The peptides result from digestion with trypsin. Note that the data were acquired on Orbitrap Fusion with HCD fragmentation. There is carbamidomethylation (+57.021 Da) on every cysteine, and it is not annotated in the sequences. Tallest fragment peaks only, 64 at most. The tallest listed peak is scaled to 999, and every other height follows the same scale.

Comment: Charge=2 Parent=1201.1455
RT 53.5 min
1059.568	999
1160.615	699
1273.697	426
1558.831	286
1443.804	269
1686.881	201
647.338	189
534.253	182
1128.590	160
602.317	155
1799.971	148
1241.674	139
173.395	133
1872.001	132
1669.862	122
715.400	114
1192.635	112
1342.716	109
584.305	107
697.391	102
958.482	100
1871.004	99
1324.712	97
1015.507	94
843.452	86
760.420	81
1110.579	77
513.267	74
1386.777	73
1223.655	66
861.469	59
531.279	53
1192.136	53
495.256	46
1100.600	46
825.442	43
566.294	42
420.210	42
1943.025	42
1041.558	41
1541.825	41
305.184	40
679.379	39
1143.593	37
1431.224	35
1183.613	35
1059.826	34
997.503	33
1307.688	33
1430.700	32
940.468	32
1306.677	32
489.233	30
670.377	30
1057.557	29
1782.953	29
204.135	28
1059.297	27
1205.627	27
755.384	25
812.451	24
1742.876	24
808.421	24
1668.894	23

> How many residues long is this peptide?
Residue count: 24.

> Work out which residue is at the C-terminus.
K (lysine).

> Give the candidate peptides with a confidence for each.
LATSSAALQDGLLTPTTIINDTGK
Posterior probability: 99%
Alternatives: nothing close

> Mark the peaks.
y2 = 204.135; y3 = 305.184; y4 = 420.210; y5 = 534.253; y6 = 647.338; y7 = 760.420; y8 = 861.469; y10 = 1059.568; y11 = 1160.615; y12 = 1273.697; y13 = 1386.777; y14 = 1443.804; y15 = 1558.831; y16 = 1686.881; y17 = 1799.971; y18 = 1871.004; b6 = 531.279; b7 = 602.317; b8 = 715.400; b9 = 843.452; b10 = 958.482; b11 = 1015.507; b12 = 1128.590; b13 = 1241.674; b14 = 1342.716; y10-H2O = 1041.558; y11-NH3 = 1143.593; y15-NH3 = 1541.825; y16-H2O = 1668.894; y16-NH3 = 1669.862; y17-NH3 = 1782.953; b6-H2O = 513.267; b7-H2O = 584.305; b8-H2O = 697.391; b9-H2O = 825.442; b10-H2O = 940.468; b11-H2O = 997.503; b12-H2O = 1110.579; b13-H2O = 1223.655; b14-H2O = 1324.712; a12 = 1100.600; prec-H2O^2+ = 1192.136; prec-NH3^2+ = 1192.635; y18 isotope = 1872.001

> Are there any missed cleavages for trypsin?
None.

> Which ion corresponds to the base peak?
mz=1059.568; ion=y10; description=the last 10 residues (PTTIINDTGK), charge 1+

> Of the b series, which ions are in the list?
b6, b7, b8, b9, b10, b11, b12, b13 and b14.